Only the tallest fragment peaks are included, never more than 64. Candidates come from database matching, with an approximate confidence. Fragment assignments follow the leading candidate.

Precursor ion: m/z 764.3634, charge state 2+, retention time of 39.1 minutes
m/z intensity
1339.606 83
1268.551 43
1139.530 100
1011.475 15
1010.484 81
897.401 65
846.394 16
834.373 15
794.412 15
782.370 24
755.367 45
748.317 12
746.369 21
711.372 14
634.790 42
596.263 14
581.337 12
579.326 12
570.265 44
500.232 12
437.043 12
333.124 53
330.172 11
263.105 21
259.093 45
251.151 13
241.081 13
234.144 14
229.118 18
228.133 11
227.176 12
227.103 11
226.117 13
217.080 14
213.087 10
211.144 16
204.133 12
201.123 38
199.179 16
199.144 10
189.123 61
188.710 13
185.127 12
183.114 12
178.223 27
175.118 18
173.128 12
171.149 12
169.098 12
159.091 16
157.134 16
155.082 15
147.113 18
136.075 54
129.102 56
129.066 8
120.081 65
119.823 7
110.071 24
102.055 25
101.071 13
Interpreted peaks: immonium E (102.055) | immonium H (110.071) | internal AL-CO (157.134) | internal AL (185.127) | y2 (189.123) | internal DL-CO (201.123) | b2 (217.080) | internal DL (229.118) | internal EE-H2O (241.081) | internal EE (259.093) | b3 (330.172) | y5-H2O (500.232) | b10^2 (570.265) | b5 (596.263) | b11^2 (634.790) | y7 (746.369) | prec-H2O^2 (755.367) | b7 (782.370) | b8 (897.401) | b9 (1010.484) | b9 isotope (1011.475) | b10 (1139.530) | b11 (1268.551) | b12 (1339.606)
Sequence: SELEHSVDLEEALG (confident)
Modifications: none
Chemical formula: C64H102N16O27
Monoisotopic mass: 1526.7100 Da
Explained intensity: 56%
Backbone bonds with an ion: 9 of 13
Measured neutral mass: 1526.712 Da
Peptide ends: one end was not made by the enzyme
Order taken from the database: S1-E2, E4-H5, S6-V7, L13-G14

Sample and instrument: Conditions of this sample: run type: standard; material: synthetic tryptic peptide pool. Measured on Orbitrap Fusion ETD (HCD). These are synthetic peptides, not a digest.